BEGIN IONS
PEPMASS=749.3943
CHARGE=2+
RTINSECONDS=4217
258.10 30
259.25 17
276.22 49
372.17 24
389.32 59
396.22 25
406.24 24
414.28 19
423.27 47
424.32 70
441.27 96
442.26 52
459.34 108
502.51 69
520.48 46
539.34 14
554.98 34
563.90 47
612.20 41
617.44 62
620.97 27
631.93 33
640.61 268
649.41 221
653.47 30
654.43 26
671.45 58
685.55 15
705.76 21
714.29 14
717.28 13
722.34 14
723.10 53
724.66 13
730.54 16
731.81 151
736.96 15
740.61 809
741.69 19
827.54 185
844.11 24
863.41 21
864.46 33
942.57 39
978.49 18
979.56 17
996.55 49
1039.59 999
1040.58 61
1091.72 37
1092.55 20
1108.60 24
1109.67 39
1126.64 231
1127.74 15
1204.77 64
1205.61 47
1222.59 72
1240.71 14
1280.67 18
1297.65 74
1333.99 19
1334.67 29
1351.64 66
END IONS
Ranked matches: {"SLGNSPDPLDLIEK": 0.99}
Theoretical neutral mass: 1496.7722 Da
Mass error: +1.2 ppm
Explained intensity: 80%
Cleavages seen: 12 of 13
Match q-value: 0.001
Measured neutral mass: 1496.774 Da
Order not shown by the fragments: S1-L2
Matched peaks: y2 (276.22), b4 (372.17), y3 (389.32), b5-H2O (441.27), b5 (459.34), y4 (502.51), y9^2 (520.48), b6-NH3 (539.34), y10^2 (563.90), y5 (617.44), y11^2 (620.97), y12-H2O^2 (640.61), y12^2 (649.41), b7-H2O (653.47), b7 (671.45), y6 (730.54), precursor-H2O^2 (740.61), y7 (827.54), b9-H2O (863.41), b9-NH3 (864.46), y8 (942.57), b10-H2O (978.49), b10 (996.55), y9 (1039.59), y9 13C (1040.58), b11-H2O (1091.72), y10-H2O (1108.60), y10 (1126.64), y10 13C (1127.74), b12-H2O (1204.77), y12 (1297.65), b13-NH3 (1334.67), b13 (1351.64)

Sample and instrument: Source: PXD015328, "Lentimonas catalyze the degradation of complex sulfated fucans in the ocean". For digestion, trypsin was used. These are CID spectra acquired on LTQ Orbitrap. MS2 resolution: low (0.5 m/z tolerance).